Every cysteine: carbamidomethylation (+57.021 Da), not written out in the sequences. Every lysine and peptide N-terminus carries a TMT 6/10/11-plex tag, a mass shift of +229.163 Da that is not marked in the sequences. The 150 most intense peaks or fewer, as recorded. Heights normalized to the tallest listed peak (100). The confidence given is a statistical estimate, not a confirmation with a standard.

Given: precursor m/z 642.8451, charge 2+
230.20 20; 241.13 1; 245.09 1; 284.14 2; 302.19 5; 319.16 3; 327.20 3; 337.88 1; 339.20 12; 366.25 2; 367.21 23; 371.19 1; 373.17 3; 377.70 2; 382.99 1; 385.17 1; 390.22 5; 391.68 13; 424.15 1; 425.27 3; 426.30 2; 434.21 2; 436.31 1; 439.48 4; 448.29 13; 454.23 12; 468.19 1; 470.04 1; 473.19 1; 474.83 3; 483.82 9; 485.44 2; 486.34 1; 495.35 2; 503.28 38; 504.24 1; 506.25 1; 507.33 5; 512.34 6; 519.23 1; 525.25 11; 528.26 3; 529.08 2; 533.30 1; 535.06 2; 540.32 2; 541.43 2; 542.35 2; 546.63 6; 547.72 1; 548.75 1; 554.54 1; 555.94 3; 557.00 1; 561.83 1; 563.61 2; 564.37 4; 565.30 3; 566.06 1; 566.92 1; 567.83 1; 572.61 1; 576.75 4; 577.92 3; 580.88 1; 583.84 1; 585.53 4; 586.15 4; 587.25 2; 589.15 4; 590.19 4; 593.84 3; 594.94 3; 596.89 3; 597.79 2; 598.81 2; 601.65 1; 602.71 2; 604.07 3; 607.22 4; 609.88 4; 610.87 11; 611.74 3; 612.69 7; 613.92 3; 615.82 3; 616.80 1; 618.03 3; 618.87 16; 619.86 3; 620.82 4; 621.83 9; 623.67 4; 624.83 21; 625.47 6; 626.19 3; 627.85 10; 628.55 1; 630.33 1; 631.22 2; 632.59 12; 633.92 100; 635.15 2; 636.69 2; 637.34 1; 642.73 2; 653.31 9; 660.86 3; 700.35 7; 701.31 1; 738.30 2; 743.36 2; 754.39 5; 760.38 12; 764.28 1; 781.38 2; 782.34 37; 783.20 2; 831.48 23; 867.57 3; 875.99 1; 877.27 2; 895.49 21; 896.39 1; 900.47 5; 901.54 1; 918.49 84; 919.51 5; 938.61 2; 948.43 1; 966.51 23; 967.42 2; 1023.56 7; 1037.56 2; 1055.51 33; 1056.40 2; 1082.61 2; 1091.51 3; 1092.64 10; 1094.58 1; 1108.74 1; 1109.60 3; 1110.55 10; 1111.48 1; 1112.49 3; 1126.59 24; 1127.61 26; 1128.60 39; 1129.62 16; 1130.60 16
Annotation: 319.16 y3 +GSR, 390.22 y4 +A, 503.28 y5 +L, 760.38 y7 +QE, 831.48 y8 +A, 918.49 y9 +S, 367.21 b1 +H, 454.23 b2 +S, 525.25 b3 +A, 653.31 b4 +Q, 782.34 b5 +E, 391.68 b5 2+, 895.49 b6 +L, 448.29 b6 2+, 966.51 b7 +A, 483.82 b7 2+, 1023.56 b8 +G, 1110.55 b9 +S, 302.19 y3-NH3, 373.17 y4-NH3, 743.36 y7-NH3, 900.47 y9-H2O, 507.33 b3-H2O, 1092.64 b9-H2O, 339.20 a1, 754.39 a5, 633.92 precursor-H2O 2+, 504.24 y5 M+1, 783.20 b5 M+1, 896.39 b6 M+1, 901.54 y9-H2O M+1, 919.51 y9 M+1, 967.42 b7 M+1, 1111.48 b9 M+1
Candidate peptides:
* HSAQELAGSR | 0.99
Calculated mass: 1283.6785 Da; Cleavages seen: 9 of 9; Protein match: Hydroxymethylglutaryl-CoA synthase, mitochondrial (Hmgcs2, P22791); Location: 397-406; Precursor neutral mass: 1283.676 Da; Cleavage: one end was not made by the enzyme; Stretches of unproven order: none

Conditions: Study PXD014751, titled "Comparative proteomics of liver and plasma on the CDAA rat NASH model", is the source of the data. The sample is from Rattus norvegicus. Sample conditions: strain: Han Wistar (RjHan:WI); time: 12 weeks on diet; diet: CDAA and CSAA animals mixed in one TMT plex. The peptides result from digestion with trypsin. Instrument = Orbitrap Fusion Lumos; fragmentation = CID. Fragment tolerance: 0.5 m/z.